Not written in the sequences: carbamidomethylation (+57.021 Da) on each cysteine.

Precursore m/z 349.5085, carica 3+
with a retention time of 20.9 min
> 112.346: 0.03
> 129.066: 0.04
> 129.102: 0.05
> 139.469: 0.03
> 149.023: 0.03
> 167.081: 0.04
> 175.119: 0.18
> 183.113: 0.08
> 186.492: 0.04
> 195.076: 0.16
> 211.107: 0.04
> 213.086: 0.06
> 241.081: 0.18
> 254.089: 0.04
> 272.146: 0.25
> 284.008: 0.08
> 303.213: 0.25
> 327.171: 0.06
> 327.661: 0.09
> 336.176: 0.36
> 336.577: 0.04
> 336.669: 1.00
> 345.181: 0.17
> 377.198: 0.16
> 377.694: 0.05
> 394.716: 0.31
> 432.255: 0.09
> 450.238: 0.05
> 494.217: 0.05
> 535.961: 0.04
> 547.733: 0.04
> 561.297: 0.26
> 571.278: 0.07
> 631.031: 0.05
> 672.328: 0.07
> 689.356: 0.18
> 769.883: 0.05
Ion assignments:
ion	m/z
y1	175.12
b2-18	241.08
y4-18^2+	272.15
y2	303.21
y5-18^2+	336.18
y5-17^2+	336.67
y5^2+	345.18
y6^2+	394.72
y3	432.26
y4	561.30
y5-17	672.33
y5	689.36
Putative peptide: EEVQEEKR
Estimated confidence: confident, 99%
Formula: C42H71N13O18
Intensity explained: 69%
Measured neutral mass: 1045.504 Da
Residues the ladder does not order: none

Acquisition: Material from Homo sapiens was analysed. Fragmentation by HCD.